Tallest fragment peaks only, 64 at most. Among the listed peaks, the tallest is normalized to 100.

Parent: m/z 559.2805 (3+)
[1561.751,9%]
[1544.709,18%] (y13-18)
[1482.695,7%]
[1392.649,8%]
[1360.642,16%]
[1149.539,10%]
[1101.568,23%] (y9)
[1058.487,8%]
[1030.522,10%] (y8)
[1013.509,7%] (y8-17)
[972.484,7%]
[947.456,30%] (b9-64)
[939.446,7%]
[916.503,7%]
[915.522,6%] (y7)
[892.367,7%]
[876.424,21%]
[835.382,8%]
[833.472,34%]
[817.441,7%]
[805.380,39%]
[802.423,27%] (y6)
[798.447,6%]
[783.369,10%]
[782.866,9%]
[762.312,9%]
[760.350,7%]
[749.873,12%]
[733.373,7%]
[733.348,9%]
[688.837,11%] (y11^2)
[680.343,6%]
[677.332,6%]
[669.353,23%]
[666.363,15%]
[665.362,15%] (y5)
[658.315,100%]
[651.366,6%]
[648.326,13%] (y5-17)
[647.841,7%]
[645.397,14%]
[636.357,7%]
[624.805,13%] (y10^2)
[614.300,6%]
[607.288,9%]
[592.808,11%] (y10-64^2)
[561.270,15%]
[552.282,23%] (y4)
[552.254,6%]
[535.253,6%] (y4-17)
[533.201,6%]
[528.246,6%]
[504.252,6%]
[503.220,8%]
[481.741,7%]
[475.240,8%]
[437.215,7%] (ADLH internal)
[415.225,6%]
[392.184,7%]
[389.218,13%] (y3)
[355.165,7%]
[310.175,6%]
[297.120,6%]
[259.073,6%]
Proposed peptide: LGEQM[+15.9949]ADLHLYNQK
Probability correct: 0.99
Elemental formula: C72H114N20O24S; Theoretical neutral mass: 1674.8036 Da; Error: +9.6 ppm; Bonds covered: 9 of 13; Organism: Homo sapiens; Precursor neutral mass: 1674.820 Da; Residues the ladder does not order: L1-E3, N12-K14

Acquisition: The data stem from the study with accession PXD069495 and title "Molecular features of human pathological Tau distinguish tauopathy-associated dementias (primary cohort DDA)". Taxonomy: Homo sapiens. Experimental condition: material: cerebral cortex; clinical group: chronic traumatic encephalopathy; extract: sarkosyl-insoluble fraction. The protein sample was treated with trypsin for digestion. Data acquired on timsTOF Pro.